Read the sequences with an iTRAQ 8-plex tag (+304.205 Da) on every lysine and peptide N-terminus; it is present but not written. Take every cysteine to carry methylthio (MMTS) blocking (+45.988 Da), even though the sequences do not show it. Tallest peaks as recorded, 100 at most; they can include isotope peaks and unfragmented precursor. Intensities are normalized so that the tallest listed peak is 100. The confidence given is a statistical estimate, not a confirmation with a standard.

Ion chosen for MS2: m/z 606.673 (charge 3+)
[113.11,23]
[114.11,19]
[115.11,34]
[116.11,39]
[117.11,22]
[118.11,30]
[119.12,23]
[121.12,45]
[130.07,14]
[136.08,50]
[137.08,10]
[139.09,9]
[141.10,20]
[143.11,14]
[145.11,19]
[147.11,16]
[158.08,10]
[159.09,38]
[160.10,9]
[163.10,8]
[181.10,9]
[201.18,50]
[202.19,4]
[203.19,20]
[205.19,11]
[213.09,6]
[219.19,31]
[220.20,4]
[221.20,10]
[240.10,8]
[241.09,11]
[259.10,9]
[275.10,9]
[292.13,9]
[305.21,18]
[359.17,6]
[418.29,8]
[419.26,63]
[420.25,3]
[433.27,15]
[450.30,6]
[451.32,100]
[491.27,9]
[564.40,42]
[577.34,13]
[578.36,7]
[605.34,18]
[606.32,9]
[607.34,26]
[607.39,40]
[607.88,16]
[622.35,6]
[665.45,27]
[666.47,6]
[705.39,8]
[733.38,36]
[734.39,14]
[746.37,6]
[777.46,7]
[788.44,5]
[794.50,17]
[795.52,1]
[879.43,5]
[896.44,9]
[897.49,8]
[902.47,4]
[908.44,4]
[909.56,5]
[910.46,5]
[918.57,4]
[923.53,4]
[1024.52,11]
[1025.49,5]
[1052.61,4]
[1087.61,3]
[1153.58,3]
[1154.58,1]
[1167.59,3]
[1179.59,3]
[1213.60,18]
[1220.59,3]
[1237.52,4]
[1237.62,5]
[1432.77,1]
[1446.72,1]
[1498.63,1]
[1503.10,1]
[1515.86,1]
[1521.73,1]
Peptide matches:
* NWQYQETIK: 98%
Modifications: only the fixed ones | Monoisotopic mass: 1816.9933 Da | Intensity explained: 51% | Cleavages seen: 6 of 8 | Protein match: 26S proteasome non-ATPase regulatory subunit 6 (PSMD6, Q15008) | Species: Homo sapiens | Observed mass: 1816.997 Da
Peak assignments:
y1	451.32
y2	564.40
y3	665.45
y4	794.50
b1	419.26
b4	896.44
b5	1024.52
b6	1153.58
y4-NH3	777.46
b4-NH3	879.43
a2	577.34
a3	705.39
QY internal	292.13
imm Y	136.08
imm W	159.09
reporter	113.11
reporter	114.11
reporter	115.11
reporter	116.11
reporter	117.11
reporter	118.11
reporter	119.12
reporter	121.12
imm Y M+1	137.08
imm W M+1	160.10
b6 M+1	1154.58

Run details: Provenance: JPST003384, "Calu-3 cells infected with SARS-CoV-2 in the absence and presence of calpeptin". Sample from Homo sapiens. Experimental condition: strain: Calu-3; material: cells. The proteins had been digested by trypsin. Instrument = TripleTOF 5600.